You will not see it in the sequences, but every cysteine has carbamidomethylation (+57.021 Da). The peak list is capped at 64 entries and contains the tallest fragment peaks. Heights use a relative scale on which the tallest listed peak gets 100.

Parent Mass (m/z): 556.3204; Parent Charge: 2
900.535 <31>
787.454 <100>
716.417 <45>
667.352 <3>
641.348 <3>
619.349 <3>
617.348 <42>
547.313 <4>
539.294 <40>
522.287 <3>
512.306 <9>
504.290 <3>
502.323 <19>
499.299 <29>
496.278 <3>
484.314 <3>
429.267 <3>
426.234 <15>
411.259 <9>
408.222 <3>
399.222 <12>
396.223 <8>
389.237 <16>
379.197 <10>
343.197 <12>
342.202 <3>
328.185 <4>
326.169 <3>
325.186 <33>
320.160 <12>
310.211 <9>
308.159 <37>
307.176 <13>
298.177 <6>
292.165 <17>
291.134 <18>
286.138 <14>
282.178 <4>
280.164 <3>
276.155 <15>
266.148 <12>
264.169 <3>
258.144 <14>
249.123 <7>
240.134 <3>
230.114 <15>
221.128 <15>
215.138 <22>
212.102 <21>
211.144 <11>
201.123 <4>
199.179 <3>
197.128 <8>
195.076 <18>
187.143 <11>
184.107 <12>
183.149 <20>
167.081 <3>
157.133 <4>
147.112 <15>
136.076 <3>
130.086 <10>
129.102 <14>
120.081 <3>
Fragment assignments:
| m/z | ion |
|---|---|
| 787.45 | y7 |
| 716.42 | y6 |
| 617.35 | y5 |
| 308.16 | b3-NH3 |
| 325.19 | b3 |
| 900.54 | y8 |
| 499.30 | y9^2 |
| 212.10 | b2 |
| 183.15 | internal-PL-CO |
| 502.32 | y4 |
| 195.08 | b2-NH3 |
| 389.24 | y3 |
| 276.16 | y2 |
| 147.11 | y1 |
| 286.14 | internal-AVD |
| 258.14 | y2-H2O |
| 129.10 | y1-H2O |
| 307.18 | b3-H2O |
| 399.22 | internal-LAVD |
| 184.11 | a2 |
| 211.14 | internal-PL |
| 130.09 | y1-NH3 |
| 379.20 | b4-NH3 |
| 396.22 | b4 |
| 328.19 | internal-VDL |
| 282.18 | internal-PLA |
| 547.31 | prec-H2O^2 |
| 484.31 | y4-H2O |
| 342.20 | internal-DLL |
| 496.28 | internal-PLAVD |
ID: NPLAVDLLEK - very strong
Modified residues: none
Elemental formula: C50H86N12O16
Explained intensity: 67%
Residues the ladder does not order: none

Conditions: Biological source: Homo sapiens. Spectra were acquired by HCD fragmentation.